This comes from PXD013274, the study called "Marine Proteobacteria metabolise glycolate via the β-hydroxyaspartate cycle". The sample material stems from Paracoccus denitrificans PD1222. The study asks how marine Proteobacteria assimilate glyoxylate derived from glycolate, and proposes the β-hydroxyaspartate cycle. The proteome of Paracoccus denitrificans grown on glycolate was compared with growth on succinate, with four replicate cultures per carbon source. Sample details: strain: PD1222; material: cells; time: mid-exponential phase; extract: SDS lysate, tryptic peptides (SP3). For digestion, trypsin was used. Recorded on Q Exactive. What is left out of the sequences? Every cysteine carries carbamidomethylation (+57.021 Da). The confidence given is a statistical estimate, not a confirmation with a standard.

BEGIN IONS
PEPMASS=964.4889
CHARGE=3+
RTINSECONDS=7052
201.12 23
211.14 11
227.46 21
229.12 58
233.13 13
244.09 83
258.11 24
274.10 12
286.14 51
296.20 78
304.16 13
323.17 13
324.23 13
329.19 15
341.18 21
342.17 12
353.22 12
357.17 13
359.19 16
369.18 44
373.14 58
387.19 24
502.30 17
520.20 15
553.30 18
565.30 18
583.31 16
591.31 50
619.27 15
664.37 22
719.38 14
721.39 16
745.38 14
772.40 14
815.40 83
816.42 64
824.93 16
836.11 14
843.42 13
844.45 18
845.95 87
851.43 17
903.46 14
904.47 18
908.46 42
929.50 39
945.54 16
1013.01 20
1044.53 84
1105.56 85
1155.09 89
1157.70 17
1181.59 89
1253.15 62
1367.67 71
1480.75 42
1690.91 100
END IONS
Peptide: LDGTPVVGEAFDPILWHDIANEGQGIK, probability 99%
Mods: none
Elemental formula: C131H199N33O41
Precursor error: -1.8 ppm
Bond coverage: 15 of 26
What each peak is:
| m/z | ion |
|---|---|
| 201.12 | a2 |
| 211.14 | int. PI |
| 229.12 | b2 |
| 244.09 | int. NE |
| 258.11 | int. GEA |
| 274.10 | int. DGT |
| 286.14 | b3 |
| 296.20 | int. PVV |
| 324.23 | int. PIL |
| 353.22 | int. PVVG |
| 359.19 | a4 |
| 369.18 | b4-H2O |
| 387.19 | b4 |
| 502.30 | y5 |
| 553.30 | int. PVVGEA |
| 565.30 | b6-H2O |
| 583.31 | b6 |
| 591.31 | y11++ |
| 664.37 | b7-H2O |
| 721.39 | b8-H2O |
| 745.38 | y7 |
| 816.42 | y8 |
| 845.95 | y15++ |
| 903.46 | y16++ |
| 929.50 | y9 |
| 1044.53 | y10 |
| 1105.56 | y20++ |
| 1155.09 | y21++ |
| 1181.59 | y11 |
| 1253.15 | y23++ |
| 1367.67 | y12 |
| 1480.75 | y13 |
| 1690.91 | y15 |